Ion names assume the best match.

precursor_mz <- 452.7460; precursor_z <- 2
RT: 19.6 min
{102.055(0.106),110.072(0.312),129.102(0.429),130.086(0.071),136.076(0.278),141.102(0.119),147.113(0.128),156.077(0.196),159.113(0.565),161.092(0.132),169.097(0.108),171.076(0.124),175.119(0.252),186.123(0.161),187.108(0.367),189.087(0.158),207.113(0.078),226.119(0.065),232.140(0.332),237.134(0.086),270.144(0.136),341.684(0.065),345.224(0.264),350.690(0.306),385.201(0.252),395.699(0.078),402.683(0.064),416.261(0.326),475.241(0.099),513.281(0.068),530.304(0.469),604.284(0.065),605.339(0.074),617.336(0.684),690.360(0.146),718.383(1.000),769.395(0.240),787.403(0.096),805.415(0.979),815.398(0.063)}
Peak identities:
* 159.113 = a2
* 161.092 = int. ST-28
* 169.097 = b2-18
* 171.076 = int. ST-18
* 175.119 = y1
* 187.108 = b2
* 189.087 = int. ST
* 232.140 = y2
* 270.144 = b3-18
* 345.224 = y3
* 350.690 = y7-18(2+)
* 416.261 = y4
* 513.281 = y5-17
* 530.304 = y5
* 617.336 = y6
* 718.383 = y7
* 787.403 = y8-18
* 805.415 = y8
Putative peptide: VSTSNAIGR
Estimated confidence: almost certain, 99%
Runners-up: nothing close
Mods: none | Share of listed intensity explained: 67% | Cleavages seen: 8 of 8

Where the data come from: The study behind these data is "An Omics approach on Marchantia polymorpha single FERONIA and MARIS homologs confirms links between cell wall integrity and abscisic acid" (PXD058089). Origin (species): Marchantia polymorpha. Recorded for this sample: run type: fraction series; material: thallus with rhizoids; pooled conditions: Tak-1, Tak-2, Mpfer-1, Mpmri-1; extract: strong cation exchange fractionation; fraction: SCX fraction 7. The peptides result from digestion with trypsin. Instrument = Q Exactive Plus; fragmentation = HCD.